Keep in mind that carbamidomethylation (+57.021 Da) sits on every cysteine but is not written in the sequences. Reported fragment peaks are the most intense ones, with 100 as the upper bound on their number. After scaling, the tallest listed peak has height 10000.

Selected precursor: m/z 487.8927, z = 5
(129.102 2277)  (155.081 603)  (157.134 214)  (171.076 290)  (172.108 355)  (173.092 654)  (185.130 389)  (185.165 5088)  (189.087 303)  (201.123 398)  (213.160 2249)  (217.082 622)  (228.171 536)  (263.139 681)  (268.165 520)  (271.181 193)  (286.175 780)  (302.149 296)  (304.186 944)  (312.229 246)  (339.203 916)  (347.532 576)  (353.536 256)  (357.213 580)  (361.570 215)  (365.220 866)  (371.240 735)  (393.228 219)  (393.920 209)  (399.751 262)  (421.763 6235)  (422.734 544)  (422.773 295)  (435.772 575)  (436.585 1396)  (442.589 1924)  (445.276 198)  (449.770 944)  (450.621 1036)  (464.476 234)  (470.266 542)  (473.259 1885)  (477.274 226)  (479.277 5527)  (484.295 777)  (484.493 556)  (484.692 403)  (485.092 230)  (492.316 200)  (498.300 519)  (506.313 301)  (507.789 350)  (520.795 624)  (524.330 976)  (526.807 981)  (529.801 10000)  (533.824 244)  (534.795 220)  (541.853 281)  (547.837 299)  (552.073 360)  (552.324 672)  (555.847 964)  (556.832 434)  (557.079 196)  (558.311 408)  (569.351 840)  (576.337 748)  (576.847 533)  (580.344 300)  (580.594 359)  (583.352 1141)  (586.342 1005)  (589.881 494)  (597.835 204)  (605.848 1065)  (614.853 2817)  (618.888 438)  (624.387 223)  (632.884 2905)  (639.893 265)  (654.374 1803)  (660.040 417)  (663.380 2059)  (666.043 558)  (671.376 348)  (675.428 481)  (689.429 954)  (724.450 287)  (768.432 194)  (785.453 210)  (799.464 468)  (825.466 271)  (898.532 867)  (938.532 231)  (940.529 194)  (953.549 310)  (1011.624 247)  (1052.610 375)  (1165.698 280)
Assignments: y4++ = 271.18, y6++ +TV = 371.24, y7++ +T = 421.76, y8++ +D = 479.28, y9++ +T = 529.80, y9+++ = 353.54, y10++ +L = 586.34, y11++ +G = 614.85, y12++ +P = 663.38, y12+++ = 442.59, y18+++ = 666.04, b2 +VI = 213.16, b3 +V = 312.23, b10++ = 555.85, b12++ +PG = 632.88, b13++ +L = 689.43, y4-NH3 = 524.33, y6-NH3 = 724.45, y8-H2O++ = 470.27, y9-H2O++ = 520.80, y11-H2O++ = 605.85, y12-H2O++ = 654.37, y14-H2O++ = 768.43, a2 = 185.17, p-H2O^5 = 484.30, internal PG = 155.08, internal TD-CO = 189.09, internal TV = 201.12, internal TD = 217.08, internal VK = 228.17, internal IPG = 268.17, internal KDI = 357.21, p-H2O^5 13C = 484.49, p-H2O^5 13C2 = 484.69
Call: VIVKKGEKDIPGLTDTTVPRRL (99%)
Modified residues: none
Molecular formula: C108H191N31O32
Calculated monoisotopic mass: 2434.4271 Da
Bonds covered: 11 of 21
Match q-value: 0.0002
Source protein: Small ribosomal subunit protein eS6 (RPS6, P62753)
Position in protein: 112-133
Protein's organism: Homo sapiens

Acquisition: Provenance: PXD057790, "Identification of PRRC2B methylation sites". Taxon: Homo sapiens. Recorded for this sample: strain: HEK 293T; extract: chymotrypsin digest. Digested with chymotrypsin. Data were collected with HCD fragmentation on Q Exactive.